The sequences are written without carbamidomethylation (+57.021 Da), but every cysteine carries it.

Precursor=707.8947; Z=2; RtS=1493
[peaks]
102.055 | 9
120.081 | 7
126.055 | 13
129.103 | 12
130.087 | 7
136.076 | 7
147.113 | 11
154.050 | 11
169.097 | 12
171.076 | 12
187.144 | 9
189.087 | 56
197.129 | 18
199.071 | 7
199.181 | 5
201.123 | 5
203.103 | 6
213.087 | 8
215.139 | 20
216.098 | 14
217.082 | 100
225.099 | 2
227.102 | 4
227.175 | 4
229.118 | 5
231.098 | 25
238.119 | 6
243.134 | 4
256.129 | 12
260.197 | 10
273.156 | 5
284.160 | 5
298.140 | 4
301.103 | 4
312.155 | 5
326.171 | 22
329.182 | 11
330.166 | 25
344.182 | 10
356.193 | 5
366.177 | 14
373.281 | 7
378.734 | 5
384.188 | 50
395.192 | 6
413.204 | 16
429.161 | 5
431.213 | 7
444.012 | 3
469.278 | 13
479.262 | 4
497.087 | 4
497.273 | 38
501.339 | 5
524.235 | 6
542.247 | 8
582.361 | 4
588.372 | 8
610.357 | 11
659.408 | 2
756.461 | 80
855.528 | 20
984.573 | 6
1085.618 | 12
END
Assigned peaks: 102.055: imm E, 129.103: y1-H2O, 130.087: y1-NH3, 147.113: y1, 169.097: internal PA, 187.144: internal LT-CO, 189.087: a2, 197.129: internal VP, 199.071: b2-H2O, 199.181: internal IL-CO, 201.123: internal EV-CO, 203.103: internal TE-CO, 213.087: internal TE-H2O, 215.139: internal LT, 216.098: internal SQ, 217.082: b2, 227.175: internal IL, 229.118: internal EV, 231.098: internal TE, 238.119: internal PAS-H2O, 243.134: internal EL, 256.129: internal PAS, 260.197: y2, 312.155: b3-H2O, 326.171: internal EVP, 329.182: internal SQI, 330.166: b3, 344.182: internal ELT, 373.281: y3, 378.734: y7++, 384.188: internal PASQ, 413.204: b4-H2O, 431.213: b4, 497.273: internal PASQI, 501.339: y4, 542.247: b5-H2O, 588.372: y5, 610.357: internal PASQIL, 659.408: y6, 756.461: y7, 855.528: y8, 984.573: y9, 1085.618: y10
Best hit: SELTEVPASQILK [0.99]
Elemental formula: C62H107N15O22; Calculated mass: 1413.7715 Da; Error: +2.4 ppm; Intensity explained: 84%; Bond coverage: 11 of 12; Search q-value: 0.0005; Measured neutral mass: 1413.775 Da; Order not fixed by the main ion series: S1-E2

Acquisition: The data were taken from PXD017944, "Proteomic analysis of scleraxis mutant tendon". The sample material stems from Mus musculus. Experimental condition: material: plantaris tendon; genotype: scleraxis mutant; treatment: mechanical overload; time: 14 days overload; extract: 4 M guanidine-HCl soluble fraction. Proteolysis: trypsin. For these measurements the instrument was Q Exactive.